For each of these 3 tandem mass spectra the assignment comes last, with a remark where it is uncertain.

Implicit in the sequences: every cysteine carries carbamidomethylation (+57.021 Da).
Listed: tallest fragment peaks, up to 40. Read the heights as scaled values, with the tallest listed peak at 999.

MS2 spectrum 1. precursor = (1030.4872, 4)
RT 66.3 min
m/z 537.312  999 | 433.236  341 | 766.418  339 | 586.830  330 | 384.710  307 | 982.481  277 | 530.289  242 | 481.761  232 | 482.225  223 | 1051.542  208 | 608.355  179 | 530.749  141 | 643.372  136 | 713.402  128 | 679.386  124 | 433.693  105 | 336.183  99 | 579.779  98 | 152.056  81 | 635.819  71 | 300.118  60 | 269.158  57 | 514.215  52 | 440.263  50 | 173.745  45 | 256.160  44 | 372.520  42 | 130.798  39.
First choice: GS[+79.9663]PPRPPPPPPLLGTVSS[+79.9663]PSSS[+79.9663]PTHLWTGEVSAAPPPAR
Confidence in the match: unlikely
Alternatives: GS[+79.9663]PPRPPPPPPLLGTVS[+79.9663]SPSSS[+79.9663]PTHLWTGEVSAAPPPAR [unlikely]; GS[+79.9663]PPRPPPPPPLLGTVSSPSS[+79.9663]S[+79.9663]PTHLWTGEVSAAPPPAR [unlikely]; GS[+79.9663]PPRPPPPPPLLGTVSS[+79.9663]PSS[+79.9663]SPTHLWTGEVSAAPPPAR [unlikely]
Neutral mass: 4117.920 Da
Peak assignments for the first candidate: y4 440.263, y5 537.312, y5²⁺ 269.158, y6 608.355, y7 679.386, y8 766.418, y11 1051.542, y15³⁺ 530.289, b8²⁺ 433.693, b9²⁺ 482.225, b10²⁺ 530.749, b12²⁺ 635.819, b7-H3PO4²⁺ 336.183, b8-H3PO4²⁺ 384.710, b9-H3PO4²⁺ 433.236, b10-H3PO4²⁺ 481.761, b12-H3PO4²⁺ 586.830, b13-H3PO4²⁺ 643.372

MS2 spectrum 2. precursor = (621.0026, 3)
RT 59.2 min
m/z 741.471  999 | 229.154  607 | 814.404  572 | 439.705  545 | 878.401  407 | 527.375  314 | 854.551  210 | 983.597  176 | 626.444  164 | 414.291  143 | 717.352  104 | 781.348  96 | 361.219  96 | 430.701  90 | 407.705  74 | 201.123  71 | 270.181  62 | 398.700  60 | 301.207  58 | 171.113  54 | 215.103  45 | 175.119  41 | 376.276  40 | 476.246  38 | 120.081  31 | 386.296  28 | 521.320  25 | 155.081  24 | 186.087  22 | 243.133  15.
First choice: unidentified
Neutral mass: 1859.986 Da

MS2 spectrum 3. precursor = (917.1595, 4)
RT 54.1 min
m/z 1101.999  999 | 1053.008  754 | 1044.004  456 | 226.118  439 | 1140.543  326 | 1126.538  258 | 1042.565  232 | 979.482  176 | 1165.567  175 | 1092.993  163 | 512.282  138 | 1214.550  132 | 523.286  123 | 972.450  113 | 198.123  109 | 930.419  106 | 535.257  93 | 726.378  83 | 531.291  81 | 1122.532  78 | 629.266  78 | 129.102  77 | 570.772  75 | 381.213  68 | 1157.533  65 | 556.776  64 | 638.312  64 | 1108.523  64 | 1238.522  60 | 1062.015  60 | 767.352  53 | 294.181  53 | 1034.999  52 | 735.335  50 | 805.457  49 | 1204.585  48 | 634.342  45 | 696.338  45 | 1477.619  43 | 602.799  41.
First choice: AKTQT[+79.9663]PPVS[+79.9663]PAPQPTEERLPSS[+79.9663]PVYEDAASFK
Confidence in the match: likely
Alternatives: AKTQT[+79.9663]PPVS[+79.9663]PAPQPTEERLPS[+79.9663]SPVYEDAASFK [unlikely]; AKT[+79.9663]QTPPVS[+79.9663]PAPQPTEERLPSS[+79.9663]PVYEDAASFK [unlikely]
Neutral mass: 3664.609 Da
Peak assignments for the first candidate: y2 294.181, y3 381.213, y5 523.286, y6 638.312, y7 767.352, y8 930.419, y10 1126.538, y13 1477.619, y19²⁺ 1101.999, y21²⁺ 1214.550, b11 1238.522, y1-H2O 129.102, y10-H2O 1108.523, y19-H3PO4²⁺ 1053.008, y19-H2O²⁺ 1092.993, y21-H3PO4²⁺ 1165.567, b5-H3PO4 512.282, b8-H3PO4 805.457, b9-H3PO4 972.450, b10-H3PO4²⁺ 535.257, b11-H3PO4 1140.543, b11-H3PO4²⁺ 570.772, internal-PQ-CO 198.123, internal-PQ 226.118, internal-PPVS[+79.9663]PA 629.266, internal-PTEERL 726.378

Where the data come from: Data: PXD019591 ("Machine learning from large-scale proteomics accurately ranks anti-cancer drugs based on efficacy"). Taxon: Homo sapiens. Recorded for this sample: material: cancer cell line. Digestion protease: trypsin. Spectrometer: Q Exactive Plus.